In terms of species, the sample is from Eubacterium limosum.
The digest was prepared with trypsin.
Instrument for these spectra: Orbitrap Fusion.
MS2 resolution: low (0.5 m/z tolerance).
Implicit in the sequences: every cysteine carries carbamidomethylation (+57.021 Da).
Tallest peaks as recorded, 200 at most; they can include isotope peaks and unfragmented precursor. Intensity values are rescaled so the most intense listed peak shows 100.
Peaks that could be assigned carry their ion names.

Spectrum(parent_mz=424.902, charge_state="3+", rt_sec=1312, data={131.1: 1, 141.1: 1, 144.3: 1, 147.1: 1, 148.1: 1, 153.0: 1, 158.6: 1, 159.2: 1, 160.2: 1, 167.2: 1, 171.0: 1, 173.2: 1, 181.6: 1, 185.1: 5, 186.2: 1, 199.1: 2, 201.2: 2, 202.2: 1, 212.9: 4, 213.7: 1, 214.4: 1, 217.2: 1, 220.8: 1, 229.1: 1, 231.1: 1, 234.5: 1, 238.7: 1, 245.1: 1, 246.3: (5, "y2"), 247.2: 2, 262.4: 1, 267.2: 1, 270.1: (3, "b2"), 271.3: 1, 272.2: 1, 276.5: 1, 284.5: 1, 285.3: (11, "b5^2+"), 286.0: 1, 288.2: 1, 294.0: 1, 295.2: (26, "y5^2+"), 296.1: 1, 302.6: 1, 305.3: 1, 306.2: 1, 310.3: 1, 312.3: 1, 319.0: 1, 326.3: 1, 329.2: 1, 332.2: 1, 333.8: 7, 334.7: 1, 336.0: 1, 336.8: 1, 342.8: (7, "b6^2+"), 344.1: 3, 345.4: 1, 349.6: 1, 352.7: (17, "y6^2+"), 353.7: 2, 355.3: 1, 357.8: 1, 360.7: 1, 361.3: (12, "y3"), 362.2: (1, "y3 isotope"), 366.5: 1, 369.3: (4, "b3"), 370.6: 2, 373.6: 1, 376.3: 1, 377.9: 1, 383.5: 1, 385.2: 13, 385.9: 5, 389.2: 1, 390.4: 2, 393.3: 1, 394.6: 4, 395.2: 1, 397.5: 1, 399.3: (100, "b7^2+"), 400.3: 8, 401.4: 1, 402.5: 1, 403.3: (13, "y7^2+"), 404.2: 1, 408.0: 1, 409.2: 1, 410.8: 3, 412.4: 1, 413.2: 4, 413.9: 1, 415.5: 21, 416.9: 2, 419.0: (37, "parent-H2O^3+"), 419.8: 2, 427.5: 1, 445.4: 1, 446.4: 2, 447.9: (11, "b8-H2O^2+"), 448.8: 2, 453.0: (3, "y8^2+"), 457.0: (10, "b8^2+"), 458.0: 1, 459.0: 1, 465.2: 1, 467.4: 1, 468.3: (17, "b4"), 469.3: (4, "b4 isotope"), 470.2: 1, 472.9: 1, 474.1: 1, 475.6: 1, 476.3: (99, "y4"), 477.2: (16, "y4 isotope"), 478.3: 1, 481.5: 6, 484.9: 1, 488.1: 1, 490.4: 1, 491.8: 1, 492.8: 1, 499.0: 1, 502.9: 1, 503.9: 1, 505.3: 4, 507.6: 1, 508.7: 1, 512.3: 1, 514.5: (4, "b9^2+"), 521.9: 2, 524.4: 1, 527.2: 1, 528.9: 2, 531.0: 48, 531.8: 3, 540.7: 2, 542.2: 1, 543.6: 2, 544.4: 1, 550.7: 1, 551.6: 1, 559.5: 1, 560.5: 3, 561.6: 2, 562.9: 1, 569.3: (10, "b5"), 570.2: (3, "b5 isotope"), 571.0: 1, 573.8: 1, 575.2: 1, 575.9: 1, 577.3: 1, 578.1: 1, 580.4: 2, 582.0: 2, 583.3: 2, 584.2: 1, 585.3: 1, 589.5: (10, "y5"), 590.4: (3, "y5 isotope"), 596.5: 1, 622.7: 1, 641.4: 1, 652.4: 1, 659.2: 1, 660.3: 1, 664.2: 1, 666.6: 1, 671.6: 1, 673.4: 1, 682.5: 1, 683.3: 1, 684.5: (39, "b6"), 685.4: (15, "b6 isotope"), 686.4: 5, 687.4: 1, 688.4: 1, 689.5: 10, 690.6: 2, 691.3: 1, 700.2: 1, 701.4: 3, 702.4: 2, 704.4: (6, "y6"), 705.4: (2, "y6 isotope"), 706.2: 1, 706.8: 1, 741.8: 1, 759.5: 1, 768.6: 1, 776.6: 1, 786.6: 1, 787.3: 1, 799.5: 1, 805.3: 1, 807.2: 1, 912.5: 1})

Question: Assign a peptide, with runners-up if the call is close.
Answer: RIVVTDIDDAR (99%)

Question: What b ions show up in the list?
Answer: b2, b3, b4, b5, b6, b7, b8 and b9.